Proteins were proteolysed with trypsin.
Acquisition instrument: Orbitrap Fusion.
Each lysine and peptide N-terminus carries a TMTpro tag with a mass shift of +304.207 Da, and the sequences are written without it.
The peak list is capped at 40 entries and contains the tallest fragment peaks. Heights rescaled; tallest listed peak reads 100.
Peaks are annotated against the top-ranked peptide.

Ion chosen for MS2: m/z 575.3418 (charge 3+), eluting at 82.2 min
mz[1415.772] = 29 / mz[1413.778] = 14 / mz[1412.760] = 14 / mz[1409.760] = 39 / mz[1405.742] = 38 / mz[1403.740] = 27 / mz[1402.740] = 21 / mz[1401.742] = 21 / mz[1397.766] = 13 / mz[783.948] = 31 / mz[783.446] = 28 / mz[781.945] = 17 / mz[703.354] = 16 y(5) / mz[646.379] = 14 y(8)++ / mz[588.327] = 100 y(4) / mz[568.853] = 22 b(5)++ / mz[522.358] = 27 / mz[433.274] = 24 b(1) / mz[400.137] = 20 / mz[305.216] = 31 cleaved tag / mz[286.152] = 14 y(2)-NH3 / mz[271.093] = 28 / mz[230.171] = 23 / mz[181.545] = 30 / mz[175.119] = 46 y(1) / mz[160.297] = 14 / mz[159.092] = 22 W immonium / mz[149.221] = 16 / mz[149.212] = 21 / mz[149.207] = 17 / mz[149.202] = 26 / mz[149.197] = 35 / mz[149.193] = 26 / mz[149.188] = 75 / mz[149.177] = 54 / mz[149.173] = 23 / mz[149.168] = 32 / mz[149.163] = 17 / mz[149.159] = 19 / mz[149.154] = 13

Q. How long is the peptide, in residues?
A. Peptide length = 9 residues.

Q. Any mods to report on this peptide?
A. No reportable modification.

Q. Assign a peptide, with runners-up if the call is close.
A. QVGKDWVQR
ID confidence: near certain

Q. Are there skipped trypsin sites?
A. The sequence shows 1: after K4.

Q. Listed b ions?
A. b1 and b5.

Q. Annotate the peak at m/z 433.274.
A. The peak at m/z 433.274 belongs to b(1), i.e. the first residue (Q), charge 1+.

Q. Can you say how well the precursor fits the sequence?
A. The m/z calculates to 575.3415, so the error is +0.5 ppm.